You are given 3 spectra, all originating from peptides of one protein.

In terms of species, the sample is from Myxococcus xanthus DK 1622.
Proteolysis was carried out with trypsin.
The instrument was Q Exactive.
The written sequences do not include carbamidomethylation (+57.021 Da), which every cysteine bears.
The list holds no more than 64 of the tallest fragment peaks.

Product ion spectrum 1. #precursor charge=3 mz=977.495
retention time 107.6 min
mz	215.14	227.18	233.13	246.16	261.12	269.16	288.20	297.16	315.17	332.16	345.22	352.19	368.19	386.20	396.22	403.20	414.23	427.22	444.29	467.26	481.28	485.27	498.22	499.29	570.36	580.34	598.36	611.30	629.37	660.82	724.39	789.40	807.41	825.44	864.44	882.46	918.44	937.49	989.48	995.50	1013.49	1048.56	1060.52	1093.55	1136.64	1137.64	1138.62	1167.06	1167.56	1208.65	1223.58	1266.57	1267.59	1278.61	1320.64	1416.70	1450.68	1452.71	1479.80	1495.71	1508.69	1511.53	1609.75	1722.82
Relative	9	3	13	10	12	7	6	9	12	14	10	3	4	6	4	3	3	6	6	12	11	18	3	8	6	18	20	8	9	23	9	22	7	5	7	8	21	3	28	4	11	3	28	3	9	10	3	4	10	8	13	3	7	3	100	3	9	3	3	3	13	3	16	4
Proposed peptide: GGTVVALPSPSELLTGMPYAAECGQVVAR 0.99
Annotated peaks: {"215.14": "LT internal", "227.18": "LL internal", "233.13": "PY-CO internal", "246.16": "y2", "261.12": "PY internal", "297.16": "b4-H2O", "315.17": "b4", "332.16": "PYA internal", "345.22": "y3", "396.22": "b5-H2O", "403.20": "LTGM internal", "414.23": "b5", "427.22": "PSEL internal", "444.29": "y4", "467.26": "b6-H2O", "485.27": "b6", "498.22": "PSPSE internal", "570.36": "a7", "580.34": "b7-H2O", "598.36": "b7", "611.30": "PSPSEL internal", "629.37": "y6", "660.82": "y12^2", "789.40": "y7", "918.44": "y8", "989.48": "y9", "1060.52": "y10", "1167.06": "y22^2", "1167.56": "y22^2 isotope", "1208.65": "b13", "1223.58": "y11", "1320.64": "y12", "1479.80": "b16", "1508.69": "y14", "1609.75": "y15", "1722.82": "y16"}

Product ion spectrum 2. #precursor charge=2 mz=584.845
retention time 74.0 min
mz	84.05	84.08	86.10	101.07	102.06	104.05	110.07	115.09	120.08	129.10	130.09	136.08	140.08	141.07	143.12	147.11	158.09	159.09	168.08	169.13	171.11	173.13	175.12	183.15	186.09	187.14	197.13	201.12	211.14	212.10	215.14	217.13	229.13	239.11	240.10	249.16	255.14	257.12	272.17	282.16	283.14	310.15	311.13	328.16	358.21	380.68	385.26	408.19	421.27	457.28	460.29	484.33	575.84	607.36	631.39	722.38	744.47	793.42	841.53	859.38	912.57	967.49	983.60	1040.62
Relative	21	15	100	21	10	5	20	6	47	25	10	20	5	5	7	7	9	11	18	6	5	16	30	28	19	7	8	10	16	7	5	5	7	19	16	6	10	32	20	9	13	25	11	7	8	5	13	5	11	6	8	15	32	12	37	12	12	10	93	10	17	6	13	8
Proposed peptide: QGAAPLFVLPR 0.99
Annotated peaks: {"84.05": "imm Q-NH3", "86.10": "imm L/I", "101.07": "a1", "120.08": "imm F", "158.09": "a2", "168.08": "b2-H2O", "175.12": "y1", "183.15": "PL-CO internal", "186.09": "b2", "211.14": "PL internal", "229.13": "a3", "239.11": "b3-H2O", "240.10": "b3-NH3", "255.14": "y2-NH3", "257.12": "b3", "272.17": "y2", "310.15": "b4-H2O", "311.13": "b4-NH3", "328.16": "b4", "358.21": "PLF internal", "385.26": "y3", "408.19": "b5-NH3", "421.27": "y7^2", "457.28": "PLFV internal", "484.33": "y4", "575.84": "parent-H2O^2", "631.39": "y5", "744.47": "y6", "841.53": "y7", "912.57": "y8", "983.60": "y9", "1040.62": "y10"}

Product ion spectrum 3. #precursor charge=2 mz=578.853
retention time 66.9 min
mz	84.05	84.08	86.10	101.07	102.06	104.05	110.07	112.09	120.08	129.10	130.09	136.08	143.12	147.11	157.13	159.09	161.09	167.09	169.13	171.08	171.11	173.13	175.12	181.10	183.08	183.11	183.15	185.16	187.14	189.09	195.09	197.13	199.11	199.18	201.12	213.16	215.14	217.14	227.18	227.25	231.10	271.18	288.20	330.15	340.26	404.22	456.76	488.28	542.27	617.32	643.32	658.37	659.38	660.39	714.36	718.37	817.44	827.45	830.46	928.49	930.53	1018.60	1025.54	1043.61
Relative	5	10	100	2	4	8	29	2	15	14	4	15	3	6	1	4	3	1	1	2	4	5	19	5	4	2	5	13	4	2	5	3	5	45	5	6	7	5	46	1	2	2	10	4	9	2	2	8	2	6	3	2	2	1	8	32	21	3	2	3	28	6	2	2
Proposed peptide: LLLVTEAEIR 0.99
Annotated peaks: {"84.05": "imm E-H2O", "86.10": "imm L/I", "102.06": "imm E", "112.09": "imm R-NH3", "173.13": "VT-CO internal", "175.12": "y1", "183.11": "VT-H2O internal", "185.16": "LV-CO internal", "199.18": "a2", "201.12": "VT internal", "213.16": "LV internal", "227.18": "b2", "231.10": "TE internal", "271.18": "y2-NH3", "288.20": "y2", "340.26": "b3", "456.76": "y8-H2O^2", "488.28": "y4", "617.32": "y5", "718.37": "y6", "817.44": "y7", "930.53": "y8", "1043.61": "y9"}
Another precursor seems to contribute: MPTIAAFSYR, charge 2, m/z 578.79; its peaks: b3 330.15, y5 643.32, y6 714.36, y8 928.49, y9 1025.54

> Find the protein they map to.
Amidinotransferase family protein (MXAN_6903, Q1CX56).

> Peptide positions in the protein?
GGTVVALPSPSELLTGMPYAAECGQVVAR (49-77), QGAAPLFVLPR (78-88), LLLVTEAEIR (206-215).

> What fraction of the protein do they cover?
The peptides cover 50 of the 298 residues, i.e. 17%.